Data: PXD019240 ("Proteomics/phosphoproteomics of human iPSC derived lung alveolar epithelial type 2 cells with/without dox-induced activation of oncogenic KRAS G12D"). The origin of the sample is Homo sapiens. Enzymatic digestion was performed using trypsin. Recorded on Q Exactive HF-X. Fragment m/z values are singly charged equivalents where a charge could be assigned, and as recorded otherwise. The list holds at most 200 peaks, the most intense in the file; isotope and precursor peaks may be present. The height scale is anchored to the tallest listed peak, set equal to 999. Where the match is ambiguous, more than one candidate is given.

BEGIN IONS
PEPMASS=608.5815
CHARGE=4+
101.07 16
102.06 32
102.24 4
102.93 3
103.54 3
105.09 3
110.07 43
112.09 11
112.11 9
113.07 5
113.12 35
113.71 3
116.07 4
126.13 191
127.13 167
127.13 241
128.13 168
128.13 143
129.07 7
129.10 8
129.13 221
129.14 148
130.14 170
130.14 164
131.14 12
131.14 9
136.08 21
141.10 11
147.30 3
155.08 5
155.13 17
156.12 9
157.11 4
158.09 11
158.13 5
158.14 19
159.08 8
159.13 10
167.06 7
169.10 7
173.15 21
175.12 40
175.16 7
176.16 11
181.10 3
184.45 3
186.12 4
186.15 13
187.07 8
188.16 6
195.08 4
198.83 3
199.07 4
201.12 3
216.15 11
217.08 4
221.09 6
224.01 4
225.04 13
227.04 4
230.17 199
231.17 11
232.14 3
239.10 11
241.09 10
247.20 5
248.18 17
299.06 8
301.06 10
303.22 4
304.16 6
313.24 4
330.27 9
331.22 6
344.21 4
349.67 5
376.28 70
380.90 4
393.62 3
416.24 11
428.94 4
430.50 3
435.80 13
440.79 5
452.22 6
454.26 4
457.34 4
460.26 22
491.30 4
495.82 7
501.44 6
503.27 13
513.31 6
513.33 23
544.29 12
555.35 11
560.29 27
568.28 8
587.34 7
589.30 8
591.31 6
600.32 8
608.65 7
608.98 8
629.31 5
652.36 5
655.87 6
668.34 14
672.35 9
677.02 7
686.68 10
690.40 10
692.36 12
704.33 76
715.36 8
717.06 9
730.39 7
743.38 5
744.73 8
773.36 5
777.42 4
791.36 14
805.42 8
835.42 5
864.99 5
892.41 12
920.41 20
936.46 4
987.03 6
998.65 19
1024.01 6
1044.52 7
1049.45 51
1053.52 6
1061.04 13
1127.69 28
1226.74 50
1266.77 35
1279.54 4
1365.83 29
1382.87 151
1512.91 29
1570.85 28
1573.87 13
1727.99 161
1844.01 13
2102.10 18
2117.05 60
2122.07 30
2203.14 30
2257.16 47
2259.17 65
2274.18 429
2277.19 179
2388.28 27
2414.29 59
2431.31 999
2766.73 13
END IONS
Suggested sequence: [+229.1629]-TEEDSEEVREQK[+229.1629]HK[+229.1629] (very strong, 99%)
Modified residues: a TMT 6/10/11-plex tag on the N-terminus, a TMT 6/10/11-plex tag on K12 and a TMT 6/10/11-plex tag on K14; Elemental formula: C94[13C]12H174N25[15N]3O36; Calculated monoisotopic mass: 2430.2959 Da; Mass error: +0.4 ppm; Explained intensity: 66%; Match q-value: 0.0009; Protein match: Hsp90 co-chaperone Cdc37 (CDC37, Q16543); Protein positions: 136-149; Neutral mass: 2430.297 Da; Order not fixed by the main ion series: V8-R9
Fragment assignments:
imm(Q) 101.07
imm(E) 102.06
imm(H) 110.07
imm(R-NH3) 112.09
reporter ion 126.13
reporter ion 127.13
reporter ion 127.13
reporter ion 128.13
reporter ion 128.13
reporter ion 129.13
reporter ion 129.14
reporter ion 130.14
reporter ion 130.14
reporter ion 131.14
reporter ion 131.14
cleaved tag 230.17
cleaved tag 13C 231.17
a1 303.22
b1 331.22
y1 376.28
y3 2+ 435.80
b2 460.26
y2 513.33
y5-H2O 2+ 555.35
b3 589.30
b4 704.33
b5-H2O 773.36
b5 791.36
a6 892.41
b6 920.41
y4 998.65
b7 1049.45
y5 1127.69
y6-NH3 1266.77
y7-NH3 1365.83
y7 1382.87
y10 1727.99
precursor 2431.31